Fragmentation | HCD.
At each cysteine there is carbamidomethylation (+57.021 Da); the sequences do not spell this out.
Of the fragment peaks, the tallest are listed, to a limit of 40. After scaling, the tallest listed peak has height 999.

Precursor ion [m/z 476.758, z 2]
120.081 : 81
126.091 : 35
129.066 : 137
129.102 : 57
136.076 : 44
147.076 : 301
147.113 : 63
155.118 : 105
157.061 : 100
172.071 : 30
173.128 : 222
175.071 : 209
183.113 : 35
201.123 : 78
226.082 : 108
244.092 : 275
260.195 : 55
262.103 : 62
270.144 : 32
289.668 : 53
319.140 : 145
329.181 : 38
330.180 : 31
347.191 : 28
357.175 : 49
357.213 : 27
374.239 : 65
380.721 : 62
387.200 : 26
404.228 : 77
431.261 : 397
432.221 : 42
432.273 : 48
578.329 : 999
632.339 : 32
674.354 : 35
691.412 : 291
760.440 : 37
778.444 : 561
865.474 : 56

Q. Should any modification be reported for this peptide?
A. No, none.

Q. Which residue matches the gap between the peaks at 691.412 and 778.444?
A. The gap is 87.032, which matches serine (S), residue mass 87.032.

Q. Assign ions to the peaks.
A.
578.33: y_5
778.44: y_7
431.26: y_4
147.08: a_2
691.41: y_6
244.09: b_3-H2O
173.13: internal SL-CO
175.07: b_2
319.14: internal FGN
157.06: b_2-H2O
120.08: immonium F
201.12: internal SL
374.24: y_3
147.11: y_1
262.10: b_3
380.72: y_7-H2O++
129.10: y_1-H2O
865.47: y_8
260.20: y_2
289.67: y_5++
357.18: b_4-H2O
432.22: internal LFGN
760.44: y_7-H2O
183.11: internal SL-H2O
172.07: internal GN
357.21: y_3-NH3

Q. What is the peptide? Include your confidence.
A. SSSLFGNIK, 0.99

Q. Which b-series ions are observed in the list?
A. b2 and b3.

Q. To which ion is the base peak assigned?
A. At m/z 578.329: y_5, corresponding to the last 5 residues (FGNIK), charge 1+.

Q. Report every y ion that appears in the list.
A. y1, y2, y3, y4, y5, y6, y7 and y8.

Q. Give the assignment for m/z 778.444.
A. Peak m/z 778.444 -> y_7: the last 7 residues (SLFGNIK), charge 1+.